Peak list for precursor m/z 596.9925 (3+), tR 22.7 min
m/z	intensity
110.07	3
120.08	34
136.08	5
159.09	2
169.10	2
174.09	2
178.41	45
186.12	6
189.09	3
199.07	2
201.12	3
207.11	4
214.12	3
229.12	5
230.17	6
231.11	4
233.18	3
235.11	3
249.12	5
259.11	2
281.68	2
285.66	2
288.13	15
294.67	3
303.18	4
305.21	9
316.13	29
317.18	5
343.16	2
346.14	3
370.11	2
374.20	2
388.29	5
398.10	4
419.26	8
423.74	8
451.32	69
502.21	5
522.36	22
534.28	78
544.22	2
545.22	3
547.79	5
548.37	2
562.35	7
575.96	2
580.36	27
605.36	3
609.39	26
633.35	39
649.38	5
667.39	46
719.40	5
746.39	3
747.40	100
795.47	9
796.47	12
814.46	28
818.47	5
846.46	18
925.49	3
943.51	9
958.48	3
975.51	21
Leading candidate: [TMTpro]-NDVNVEFSEK[TMTpro] - 99%
Modified residues: a TMTpro tag on the N-terminus and a TMTpro tag on K10
Formula: C66[13C]14H127N15[15N]4O26
Precursor error: +0.3 ppm
Share of listed intensity explained: 68%
Cleavages seen: 9 of 9
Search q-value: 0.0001
Order not shown by the fragments: none
Peak annotations:
imm. F	120.08
VN-CO internal	186.12
VE-CO internal	201.12
FS-CO internal	207.11
VN internal	214.12
VE internal	229.12
FS internal	235.11
y2-H2O++	281.68
tag ion	305.21
NVE internal	343.16
b1+	419.26
y1+	451.32
b2+	534.28
y2-H2O+	562.35
y2+	580.36
a3+	605.36
b3+	633.35
y3-H2O+	649.38
y3+	667.39
a4+	719.40
b4+	747.40
y4+	814.46
a5+	818.47
b5+	846.46
y5-H2O+	925.49
y5+	943.51
b6-NH3+	958.48
b6+	975.51

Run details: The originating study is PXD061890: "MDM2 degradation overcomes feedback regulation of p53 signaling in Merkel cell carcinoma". This one is from Homo sapiens. The protease used was trypsin. Spectra were recorded on Orbitrap Fusion Lumos using HCD fragmentation.